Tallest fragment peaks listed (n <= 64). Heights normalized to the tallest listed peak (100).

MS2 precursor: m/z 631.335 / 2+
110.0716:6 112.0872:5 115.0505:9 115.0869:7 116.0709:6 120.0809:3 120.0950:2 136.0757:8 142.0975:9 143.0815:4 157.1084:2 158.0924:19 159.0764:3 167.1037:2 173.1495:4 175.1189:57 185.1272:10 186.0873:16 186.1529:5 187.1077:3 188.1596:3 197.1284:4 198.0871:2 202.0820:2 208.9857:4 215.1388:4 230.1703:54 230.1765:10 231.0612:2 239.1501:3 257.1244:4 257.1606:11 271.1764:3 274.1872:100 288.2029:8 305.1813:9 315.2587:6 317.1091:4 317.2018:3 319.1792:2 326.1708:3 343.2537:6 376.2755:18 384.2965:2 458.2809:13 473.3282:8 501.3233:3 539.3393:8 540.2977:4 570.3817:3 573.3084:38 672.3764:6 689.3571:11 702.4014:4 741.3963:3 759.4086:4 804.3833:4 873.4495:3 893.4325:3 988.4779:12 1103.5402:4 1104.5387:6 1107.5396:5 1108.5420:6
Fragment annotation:
y1+	175.1189
y2+	274.1872
y6+	689.3571
y7+	804.3833
b1+	343.2537
b2+	458.2809
b3+	573.3084
b4+	672.3764
b5+	759.4086
b6+	873.4495
b7+	988.4779
y1-H2O+	157.1084
y1-NH3+	158.0924
y2-NH3+	257.1606
b5-H2O+	741.3963
a1+	315.2587
VS internal	187.1077
SN internal	202.0820
DD internal	231.0612
SND internal	317.1091
imm(R-NH3)	112.0872
intact tag	230.1703
Top hit: (+229.16)-LDDVSNDVR (prob. 99%)
Mods: a TMT 6/10/11-plex tag on the N-terminus
Molecular formula: C49[13C]4H89N14[15N]O20
Calculated mass: 1260.6513 Da
Cleavages seen: 8 of 8
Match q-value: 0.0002
From protein: Dynein axonemal assembly factor 5 (DNAAF5, Q86Y56)
Residues: 752-760
Order taken from the database: none

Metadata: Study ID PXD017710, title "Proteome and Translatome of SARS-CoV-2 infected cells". This one is from Homo sapiens. Conditions of this sample: run type: fraction series; material: cells; fraction: 1. enzyme=trypsin. The measurements used Q Exactive HF as the mass spectrometer and HCD for fragmentation.